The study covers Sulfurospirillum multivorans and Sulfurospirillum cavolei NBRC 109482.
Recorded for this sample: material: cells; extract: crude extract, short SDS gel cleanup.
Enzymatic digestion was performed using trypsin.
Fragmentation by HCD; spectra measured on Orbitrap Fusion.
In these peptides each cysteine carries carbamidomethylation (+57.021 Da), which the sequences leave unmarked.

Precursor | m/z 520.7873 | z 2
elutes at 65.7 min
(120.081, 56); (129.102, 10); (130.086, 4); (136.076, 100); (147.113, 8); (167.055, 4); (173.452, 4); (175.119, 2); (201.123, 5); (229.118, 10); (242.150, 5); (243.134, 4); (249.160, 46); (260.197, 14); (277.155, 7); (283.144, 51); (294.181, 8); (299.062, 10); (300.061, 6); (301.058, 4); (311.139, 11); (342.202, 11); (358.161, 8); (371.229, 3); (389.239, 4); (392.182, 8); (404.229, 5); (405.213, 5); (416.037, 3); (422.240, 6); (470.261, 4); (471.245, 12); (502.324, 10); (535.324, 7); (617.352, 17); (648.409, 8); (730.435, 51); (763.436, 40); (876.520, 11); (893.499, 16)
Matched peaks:
136.076: immonium Y
120.081: immonium F
730.435: y6
283.144: a2
249.160: int YI-CO
617.352: y5
893.499: y7
260.197: y2
471.245: int IDLE
342.202: int IDL
311.139: b2
129.102: y1-H2O
229.118: int ID
502.324: y4
358.161: int DLE
147.113: y1
392.182: int YID
277.155: int YI
201.123: int ID-CO
389.239: y3
130.086: y1-NH3
243.134: int LE
371.229: y3-H2O
Match: FYIDLELK
Chance of being right: 99%
Elemental formula: C51H77N9O14
Theoretical neutral mass: 1039.5590 Da
Precursor mass error: +1.0 ppm
Explained intensity: 78%
Protein: Proline--tRNA ligase (proS, A0AA86ALQ0)
Precursor neutral mass: 1039.560 Da
Stretches of unproven order: none